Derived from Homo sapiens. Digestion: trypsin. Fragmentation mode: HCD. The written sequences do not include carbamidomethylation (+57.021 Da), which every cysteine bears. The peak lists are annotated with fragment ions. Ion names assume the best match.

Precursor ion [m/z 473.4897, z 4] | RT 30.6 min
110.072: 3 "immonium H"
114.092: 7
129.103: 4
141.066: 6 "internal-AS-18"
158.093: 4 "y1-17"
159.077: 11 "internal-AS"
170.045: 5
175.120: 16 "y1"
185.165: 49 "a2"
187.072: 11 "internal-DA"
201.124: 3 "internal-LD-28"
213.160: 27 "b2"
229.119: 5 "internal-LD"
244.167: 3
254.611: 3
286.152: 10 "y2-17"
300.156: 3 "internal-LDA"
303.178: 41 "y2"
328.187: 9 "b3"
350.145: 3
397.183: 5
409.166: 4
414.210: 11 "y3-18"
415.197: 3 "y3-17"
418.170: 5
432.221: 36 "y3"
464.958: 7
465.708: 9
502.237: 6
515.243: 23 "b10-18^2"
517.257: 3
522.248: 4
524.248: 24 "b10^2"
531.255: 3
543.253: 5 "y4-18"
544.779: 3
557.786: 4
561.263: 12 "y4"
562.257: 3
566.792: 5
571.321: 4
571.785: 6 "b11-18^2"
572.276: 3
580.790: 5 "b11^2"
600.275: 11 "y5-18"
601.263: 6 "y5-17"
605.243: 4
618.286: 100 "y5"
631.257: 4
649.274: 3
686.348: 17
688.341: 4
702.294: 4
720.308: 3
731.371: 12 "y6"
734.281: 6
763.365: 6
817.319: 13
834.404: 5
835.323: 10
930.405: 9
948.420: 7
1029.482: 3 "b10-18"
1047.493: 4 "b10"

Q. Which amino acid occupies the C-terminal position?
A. Residue: arginine (R).

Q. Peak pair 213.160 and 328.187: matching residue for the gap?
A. The distance between the peaks is 115.027, which fits the residue mass of aspartate (D), 115.027.

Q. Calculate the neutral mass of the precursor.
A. With 1.00728 as the proton mass, (m/z − 1.00728) × 4 = 1889.930 Da.

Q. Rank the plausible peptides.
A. VLDASGHHETLIGEEQR
Posterior probability: 99%
Other possibilities: none in contention

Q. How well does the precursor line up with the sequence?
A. Theory gives m/z 473.4881; the error is then +3.5 ppm.

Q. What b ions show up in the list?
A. b2, b3, b10 and b11.

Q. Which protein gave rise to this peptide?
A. KICSTOR complex protein ITFG2 (ITFG2, Q969R8), residues 100 to 116.